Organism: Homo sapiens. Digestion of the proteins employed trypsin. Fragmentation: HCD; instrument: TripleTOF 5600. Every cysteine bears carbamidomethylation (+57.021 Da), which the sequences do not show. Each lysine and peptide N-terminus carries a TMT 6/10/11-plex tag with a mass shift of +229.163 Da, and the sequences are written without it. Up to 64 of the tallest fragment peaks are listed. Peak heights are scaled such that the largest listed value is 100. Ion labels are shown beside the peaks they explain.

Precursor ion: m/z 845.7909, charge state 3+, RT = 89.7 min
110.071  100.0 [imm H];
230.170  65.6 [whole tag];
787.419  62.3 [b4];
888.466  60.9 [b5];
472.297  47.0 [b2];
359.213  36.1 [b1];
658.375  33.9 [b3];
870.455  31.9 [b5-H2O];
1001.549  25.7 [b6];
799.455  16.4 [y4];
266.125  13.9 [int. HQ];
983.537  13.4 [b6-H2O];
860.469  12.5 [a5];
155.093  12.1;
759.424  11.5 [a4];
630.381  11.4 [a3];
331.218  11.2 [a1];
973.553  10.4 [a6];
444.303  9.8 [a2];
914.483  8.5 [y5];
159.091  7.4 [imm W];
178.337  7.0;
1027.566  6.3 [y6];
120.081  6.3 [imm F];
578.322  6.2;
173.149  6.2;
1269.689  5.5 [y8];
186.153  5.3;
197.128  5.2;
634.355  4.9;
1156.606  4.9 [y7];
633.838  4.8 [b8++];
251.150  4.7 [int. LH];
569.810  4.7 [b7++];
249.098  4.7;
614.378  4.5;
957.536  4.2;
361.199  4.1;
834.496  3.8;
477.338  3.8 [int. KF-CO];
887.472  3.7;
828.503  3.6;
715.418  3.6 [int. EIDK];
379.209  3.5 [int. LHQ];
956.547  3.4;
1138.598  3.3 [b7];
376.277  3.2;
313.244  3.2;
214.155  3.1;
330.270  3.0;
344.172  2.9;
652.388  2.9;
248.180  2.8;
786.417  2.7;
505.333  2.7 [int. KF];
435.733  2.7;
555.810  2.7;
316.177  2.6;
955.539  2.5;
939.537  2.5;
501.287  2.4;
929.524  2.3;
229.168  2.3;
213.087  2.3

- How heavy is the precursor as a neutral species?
  It is 2534.351 Da, since (m/z − 1.00728) × 3 gives that value.

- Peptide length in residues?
  Residues: 16.

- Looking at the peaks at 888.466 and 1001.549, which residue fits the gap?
  The separation is 113.083, consistent with leucine or isoleucine (L/I) at residue mass 113.084.

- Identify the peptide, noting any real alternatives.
  ELWETLHQLEIDKFEF
Chance of being right: 0.99

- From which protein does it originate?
  Troponin T, fast skeletal muscle (TNNT3, P45378), residues 213 to 228.

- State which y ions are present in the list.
  y4, y5, y6, y7 and y8.